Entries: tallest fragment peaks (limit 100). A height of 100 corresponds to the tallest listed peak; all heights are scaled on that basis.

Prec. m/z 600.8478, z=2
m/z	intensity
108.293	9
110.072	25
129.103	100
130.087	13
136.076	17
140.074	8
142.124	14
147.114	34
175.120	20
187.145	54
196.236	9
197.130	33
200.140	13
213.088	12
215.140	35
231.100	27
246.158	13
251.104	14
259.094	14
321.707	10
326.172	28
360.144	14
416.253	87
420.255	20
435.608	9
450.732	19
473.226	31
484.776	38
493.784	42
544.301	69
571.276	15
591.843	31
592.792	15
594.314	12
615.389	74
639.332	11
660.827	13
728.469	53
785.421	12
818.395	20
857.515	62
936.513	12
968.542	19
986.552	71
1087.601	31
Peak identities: y1 147.114; y4 416.253; y6 615.389; y7 728.469; y8 857.515; y9 986.552; y9 2+ 493.784; y10 1087.601; y10 2+ 544.301; b2 215.140; b4 473.226; y1-H2O 129.103; y1-NH3 130.087; y2-H2O 200.140; y8-H2O 2+ 420.255; y9-H2O 968.542; y9-H2O 2+ 484.776; b2-H2O 197.130; b3-H2O 326.172; b6-H2O 639.332; a2 187.145; precursor-H2O 2+ 591.843; int(TE-H2O) 213.088; int(TE) 231.100; int(EE) 259.094; int(TEE) 360.144
Putative IDs: {"LTEELAKPTAK": "high, 99%"}
Molecular formula: C53H93N13O18 | Precursor error: +4.1 ppm | Intensity explained: 79% | Cleavages seen: 7 of 10 | Protein match: CobQ/CobB/MinD/ParA nucleotide binding domain protein (DEACI_4122, A0A8S0WAB2) | Protein's organism: Acididesulfobacillus acetoxydans | Order taken from the database: A6-K7, P8-A10

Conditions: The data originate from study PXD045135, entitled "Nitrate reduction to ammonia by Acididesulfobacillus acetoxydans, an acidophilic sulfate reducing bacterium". Sample organism: Acididesulfobacillus acetoxydans. Sample details: strain: DSM 29876; material: cells; medium: anoxic basal medium with glycerol and yeast extract; time: mid-exponential phase; treatment: sulfate as electron acceptor (20 mM sulfate). Protease used: trypsin. The instrument was Orbitrap Exploris 480, and the fragmentation method was HCD.